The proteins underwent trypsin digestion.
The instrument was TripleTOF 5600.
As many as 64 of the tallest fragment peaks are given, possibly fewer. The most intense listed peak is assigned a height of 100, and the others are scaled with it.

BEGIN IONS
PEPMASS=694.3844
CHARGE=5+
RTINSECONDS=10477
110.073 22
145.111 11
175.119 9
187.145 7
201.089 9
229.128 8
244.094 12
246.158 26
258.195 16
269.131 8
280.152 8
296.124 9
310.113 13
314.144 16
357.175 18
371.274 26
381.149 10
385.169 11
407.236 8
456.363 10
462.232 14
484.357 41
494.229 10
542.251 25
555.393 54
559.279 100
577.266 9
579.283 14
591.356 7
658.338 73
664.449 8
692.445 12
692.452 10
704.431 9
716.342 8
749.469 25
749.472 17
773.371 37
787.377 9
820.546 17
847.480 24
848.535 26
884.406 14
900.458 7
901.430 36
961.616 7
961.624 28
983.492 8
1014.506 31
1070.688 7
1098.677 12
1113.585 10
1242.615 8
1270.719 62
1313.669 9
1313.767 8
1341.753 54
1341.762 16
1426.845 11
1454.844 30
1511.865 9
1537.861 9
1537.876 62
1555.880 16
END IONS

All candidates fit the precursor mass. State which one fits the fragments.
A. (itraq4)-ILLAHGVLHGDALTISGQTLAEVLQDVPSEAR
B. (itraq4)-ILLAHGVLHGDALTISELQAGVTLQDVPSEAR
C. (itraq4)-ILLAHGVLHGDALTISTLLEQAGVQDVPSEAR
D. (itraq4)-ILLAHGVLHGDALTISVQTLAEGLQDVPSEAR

Candidate A. In terms of matched b and y ions, the counts are 24 for A, 21 for B, 20 for C and 21 for D.

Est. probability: 99%
Annotation: 175.119 [y1], 246.158 [y2], 462.232 [y4], 559.279 [y5], 658.338 [y6], 773.371 [y7], 901.430 [y8], 1014.506 [y9], 1113.585 [y10], 1242.615 [y11], 1313.669 [y12], 900.458 [y17²⁺], 258.195 [b1], 371.274 [b2], 484.357 [b3], 555.393 [b4], 692.452 [b5], 749.472 [b6], 848.535 [b7], 961.624 [b8], 1098.677 [b9], 1270.719 [b11], 1341.762 [b12], 1454.844 [b13], 1555.880 [b14], 229.128 [y2-NH3], 542.251 [y5-NH3], 884.406 [y8-NH3], 1537.876 [b14-H2O], 456.363 [a3], 820.546 [a7], 1070.688 [a9], 1313.767 [a12], 1426.845 [a13], 310.113 [int. HGD], 357.175 [int. LQD], 381.149 [int. HGDA], 385.169 [int. PSEA], 407.236 [int. HGVL], 110.073 [H immonium]